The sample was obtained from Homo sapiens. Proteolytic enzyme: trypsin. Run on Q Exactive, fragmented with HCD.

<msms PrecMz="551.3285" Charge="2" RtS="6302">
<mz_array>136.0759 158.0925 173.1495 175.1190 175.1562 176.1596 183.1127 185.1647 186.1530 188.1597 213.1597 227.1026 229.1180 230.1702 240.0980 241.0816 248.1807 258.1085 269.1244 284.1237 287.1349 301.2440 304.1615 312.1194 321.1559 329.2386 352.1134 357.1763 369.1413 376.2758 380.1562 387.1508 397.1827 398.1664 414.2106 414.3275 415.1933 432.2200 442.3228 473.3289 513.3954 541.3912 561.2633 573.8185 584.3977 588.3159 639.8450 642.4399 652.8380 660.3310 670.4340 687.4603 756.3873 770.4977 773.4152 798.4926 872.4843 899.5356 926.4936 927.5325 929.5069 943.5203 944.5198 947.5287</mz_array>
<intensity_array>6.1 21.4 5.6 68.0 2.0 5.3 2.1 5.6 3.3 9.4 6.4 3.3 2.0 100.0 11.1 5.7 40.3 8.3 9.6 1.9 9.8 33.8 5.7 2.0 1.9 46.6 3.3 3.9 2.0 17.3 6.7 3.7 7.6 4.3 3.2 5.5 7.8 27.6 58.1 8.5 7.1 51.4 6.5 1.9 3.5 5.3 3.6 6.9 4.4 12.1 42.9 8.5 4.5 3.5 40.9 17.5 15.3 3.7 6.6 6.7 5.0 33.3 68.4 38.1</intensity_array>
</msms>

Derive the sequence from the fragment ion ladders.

A neutral mass of 1100.642 Da follows from the precursor at m/z 551.3285 with charge 2+.

y ions, from the C-terminus, starting at water plus a proton (19.018):
y1 175.1190: +156.1012 = R
y2 304.1615: +129.0425 = E
y3 432.2200: +128.0585 = Q
y4 561.2633: +129.0433 = E
y5 660.3310: +99.0677 = V
y6 773.4152: +113.0842 = L/I
From the final y ion to the full peptide (MH+): 328.23 = V with the terminal +229.16

b ions in order from the N-terminus, measured from a proton (1.007):
b1 329.2386: +328.2313 = V with the terminal +229.16
b2 442.3228: +113.0842 = L/I
b3 541.3912: +99.0684 = V
b4 670.4340: +129.0428 = E
b5 798.4926: +128.0586 = Q
b6 927.5325: +129.0399 = E
From: last b ion; to: whole peptide (MH+ - H2O); difference: 156.11 = R

Assigned peptide (tmt)-VLVEQER, theoretical mass 1100.639 Da. The steps do not tell L from I, so the letters chosen there are not shown by the ladders.

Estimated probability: 0.99
What each peak is: whole tag 230.1702; y1+ 175.1190; b2+ 442.3228; b3+ 541.3912; b1+ 329.2386; b4+ 670.4340; y6+ 773.4152; a1+ 301.2440; y3+ 432.2200; y1-NH3+ 158.0925; b5+ 798.4926; y5+ 660.3310; int. EQ-H2O 240.0980; y2-NH3+ 287.1349; int. EQ 258.1085; y3-NH3+ 415.1933; a3+ 513.3954; a4+ 642.4399; b6+ 927.5325; y4+ 561.2633; int. LV 213.1597; y2+ 304.1615; int. LV-CO 185.1647; a2+ 414.3275; y6-NH3+ 756.3873; int. VEQ 357.1763; int. EQE 387.1508; a6+ 899.5356; a5+ 770.4977; y3-H2O+ 414.2106; int. EQE-H2O 369.1413; int. VE 229.1180